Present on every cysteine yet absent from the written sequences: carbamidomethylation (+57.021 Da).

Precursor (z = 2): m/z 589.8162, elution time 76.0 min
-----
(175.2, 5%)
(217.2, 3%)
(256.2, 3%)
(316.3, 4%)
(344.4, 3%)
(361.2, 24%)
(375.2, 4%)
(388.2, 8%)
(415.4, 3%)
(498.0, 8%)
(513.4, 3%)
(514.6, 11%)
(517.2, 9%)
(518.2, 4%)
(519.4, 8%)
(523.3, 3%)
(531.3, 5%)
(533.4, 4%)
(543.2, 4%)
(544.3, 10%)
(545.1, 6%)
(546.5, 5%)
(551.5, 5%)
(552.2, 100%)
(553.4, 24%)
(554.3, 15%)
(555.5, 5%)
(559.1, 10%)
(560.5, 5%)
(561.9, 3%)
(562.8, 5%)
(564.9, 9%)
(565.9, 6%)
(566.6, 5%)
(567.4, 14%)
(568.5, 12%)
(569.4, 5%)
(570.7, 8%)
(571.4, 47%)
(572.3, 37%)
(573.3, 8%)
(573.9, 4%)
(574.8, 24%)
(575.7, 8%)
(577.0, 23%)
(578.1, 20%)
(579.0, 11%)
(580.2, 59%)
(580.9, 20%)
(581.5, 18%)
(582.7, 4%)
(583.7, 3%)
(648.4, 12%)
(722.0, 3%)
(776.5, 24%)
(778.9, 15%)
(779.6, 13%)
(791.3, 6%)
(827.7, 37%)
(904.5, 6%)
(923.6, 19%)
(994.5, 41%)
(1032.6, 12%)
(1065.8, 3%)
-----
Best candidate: IAAFQEMLQK (prob. 99%)
Calculated mass: 1177.6165 Da; From protein: Altered inheritance of mitochondria protein 21 (AIM21, P40563); Neutral mass: 1177.618 Da
Annotated peaks:
-----
(175.2, 5%) "unknown"
(217.2, 3%) "unknown"
(256.2, 3%) "b3"
(316.3, 4%) "unknown"
(344.4, 3%) "unknown"
(361.2, 24%) "unknown"
(375.2, 4%) "a4"
(388.2, 8%) "y3"
(415.4, 3%) "unknown"
(498.0, 8%) "y8²⁺"
(513.4, 3%) "b5-H2O"
(514.6, 11%) "unknown"
(517.2, 9%) "unknown"
(518.2, 4%) "unknown"
(519.4, 8%) "y4"
(523.3, 3%) "unknown"
(531.3, 5%) "b5"
(533.4, 4%) "y9²⁺"
(543.2, 4%) "unknown"
(544.3, 10%) "unknown"
(545.1, 6%) "unknown"
(546.5, 5%) "unknown"
(551.5, 5%) "unknown"
(552.2, 100%) "unknown"
(553.4, 24%) "unknown"
(554.3, 15%) "unknown"
(555.5, 5%) "unknown"
(559.1, 10%) "unknown"
(560.5, 5%) "unknown"
(561.9, 3%) "unknown"
(562.8, 5%) "unknown"
(564.9, 9%) "unknown"
(565.9, 6%) "unknown"
(566.6, 5%) "unknown"
(567.4, 14%) "unknown"
(568.5, 12%) "unknown"
(569.4, 5%) "unknown"
(570.7, 8%) "unknown"
(571.4, 47%) "unknown"
(572.3, 37%) "unknown"
(573.3, 8%) "unknown"
(573.9, 4%) "unknown"
(574.8, 24%) "unknown"
(575.7, 8%) "unknown"
(577.0, 23%) "unknown"
(578.1, 20%) "unknown"
(579.0, 11%) "unknown"
(580.2, 59%) "unknown"
(580.9, 20%) "p-H2O²⁺"
(581.5, 18%) "unknown"
(582.7, 4%) "unknown"
(583.7, 3%) "unknown"
(648.4, 12%) "y5"
(722.0, 3%) "unknown"
(776.5, 24%) "y6"
(778.9, 15%) "unknown"
(779.6, 13%) "unknown"
(791.3, 6%) "b7"
(827.7, 37%) "unknown"
(904.5, 6%) "b8"
(923.6, 19%) "y7"
(994.5, 41%) "y8"
(1032.6, 12%) "b9"
(1065.8, 3%) "unknown"
-----

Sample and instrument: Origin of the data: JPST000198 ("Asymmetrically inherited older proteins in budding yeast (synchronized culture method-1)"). Sample species: Saccharomyces cerevisiae. Digested with trypsin. The spectra were recorded on LTQ Orbitrap. Fragment masses are of low resolution, good to about 0.5 m/z.